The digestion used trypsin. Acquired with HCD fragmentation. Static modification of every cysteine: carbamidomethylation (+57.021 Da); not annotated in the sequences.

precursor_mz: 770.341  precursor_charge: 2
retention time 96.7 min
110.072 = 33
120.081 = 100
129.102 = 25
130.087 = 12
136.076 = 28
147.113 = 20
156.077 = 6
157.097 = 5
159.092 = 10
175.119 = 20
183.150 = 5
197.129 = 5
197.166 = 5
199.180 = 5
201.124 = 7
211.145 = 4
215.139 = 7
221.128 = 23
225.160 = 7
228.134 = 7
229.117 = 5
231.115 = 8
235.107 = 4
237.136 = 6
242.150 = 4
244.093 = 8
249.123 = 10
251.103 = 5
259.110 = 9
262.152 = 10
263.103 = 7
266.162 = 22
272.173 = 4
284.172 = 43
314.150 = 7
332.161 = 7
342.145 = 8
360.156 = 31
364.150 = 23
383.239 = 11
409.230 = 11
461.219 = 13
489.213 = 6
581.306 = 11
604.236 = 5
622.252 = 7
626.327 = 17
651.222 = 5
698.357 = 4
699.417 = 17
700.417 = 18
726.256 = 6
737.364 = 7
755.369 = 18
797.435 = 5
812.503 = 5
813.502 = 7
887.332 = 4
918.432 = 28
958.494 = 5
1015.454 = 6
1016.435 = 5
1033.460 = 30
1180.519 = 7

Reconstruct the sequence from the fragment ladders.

A neutral mass of 1538.667 Da follows from the precursor at m/z 770.341 with charge 2+.

Reading the y ions from the C-terminus, with water plus a proton (19.018) as the start:
y1 147.113: +128.095 = K
y2 284.172: +137.059 = H
y3 383.239: +99.067 = V
y5 626.327: +243.088 = a gap that may be D + Q, or E + N, or G + W (this step gives no order)
y6 755.369: +129.042 = E
y7 918.432: +163.063 = Y
y8 1033.460: +115.028 = D
y9 1180.519: +147.059 = F
Step from the final y ion to the whole peptide (MH+): 359.16 = an unassigned stretch

We read the b series from the N-terminus, starting from a proton (1.007):
b2 259.110: +258.103 = a mass that would fit E + E
b3 360.156: +101.046 = T
b5 622.252: +262.096 = a gap that may be D + F, or M + M (this step gives no order)

These singly charged ions give only part of the sequence: <gap 258.103>TFDYE<gap 243.088>VHK.

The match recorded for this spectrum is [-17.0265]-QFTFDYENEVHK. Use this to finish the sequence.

258.103: [-17.0265]-QF, 258.100 by calculation
243.088: NE, 243.086 by calculation
The peptide's calculated mass is 1538.668 Da.

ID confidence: 0.99
Explained peaks: 147.113 (y1) | 284.172 (y2) | 383.239 (y3) | 626.327 (y5) | 755.369 (y6) | 918.432 (y7) | 1033.460 (y8) | 1180.519 (y9) | 259.110 (b2) | 360.156 (b3) | 622.252 (b5) | 129.102 (y1-H2O) | 130.087 (y1-NH3) | 266.162 (y2-H2O) | 737.364 (y6-H2O) | 1015.454 (y8-H2O) | 1016.435 (y8-NH3) | 342.145 (b3-H2O) | 489.213 (b4-H2O) | 604.236 (b5-H2O) | 231.115 (a2) | 332.161 (a3) | 201.124 (int(EV-CO)) | 221.128 (int(FT-CO)) | 229.117 (int(EV)) | 235.107 (int(FD-CO)) | 237.136 (int(VH)) | 244.093 (int(EN)) | 249.123 (int(FT)) | 263.103 (int(FD)) | 364.150 (int(TFD)) | 110.072 (imm H) | 120.081 (imm F) | 136.076 (imm Y)